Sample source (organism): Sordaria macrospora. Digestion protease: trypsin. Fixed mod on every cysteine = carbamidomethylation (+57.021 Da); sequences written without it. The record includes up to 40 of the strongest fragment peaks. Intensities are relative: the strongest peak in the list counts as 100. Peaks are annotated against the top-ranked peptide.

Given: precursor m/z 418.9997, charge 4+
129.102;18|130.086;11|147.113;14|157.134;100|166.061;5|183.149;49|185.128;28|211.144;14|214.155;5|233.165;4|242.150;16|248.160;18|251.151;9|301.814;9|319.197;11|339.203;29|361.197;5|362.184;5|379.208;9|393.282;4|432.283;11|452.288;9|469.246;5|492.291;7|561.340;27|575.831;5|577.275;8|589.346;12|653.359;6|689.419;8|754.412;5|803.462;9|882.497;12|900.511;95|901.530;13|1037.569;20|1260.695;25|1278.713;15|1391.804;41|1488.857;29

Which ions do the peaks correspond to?
y1 = 147.113; y2 = 248.160; y3 = 319.197; y4 = 432.283; y6 = 689.419; y7 = 803.462; y8 = 900.511; y9 = 1037.569; y10++ = 575.831; y11 = 1278.713; y12 = 1391.804; y13 = 1488.857; b2 = 185.128; y1-H2O = 129.102; y1-NH3 = 130.086; y8-H2O = 882.497; y11-H2O = 1260.695; a2 = 157.134; LP-CO internal = 183.149; LP internal = 211.144; LQ-CO internal = 214.155; LQ internal = 242.150; IH internal = 251.151; PLQ internal = 339.203; QIH internal = 379.208; LPLQ internal = 452.288; LQIH internal = 492.291; PLQIH internal = 589.346; PNKELA internal = 653.359

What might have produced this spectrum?
ALPLQIHPNKELATK
Certainty: 99%
Also possible: none

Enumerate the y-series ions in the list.
y1, y2, y3, y4, y6, y7, y8, y9, y10, y11, y12 and y13.

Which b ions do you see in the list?
b2.

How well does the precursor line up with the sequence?
By calculation the m/z is 418.9991, which means an error of +1.5 ppm.

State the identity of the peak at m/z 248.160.
The peak at m/z 248.160 is assigned to y2, which represents the last 2 residues (TK), charge 1+.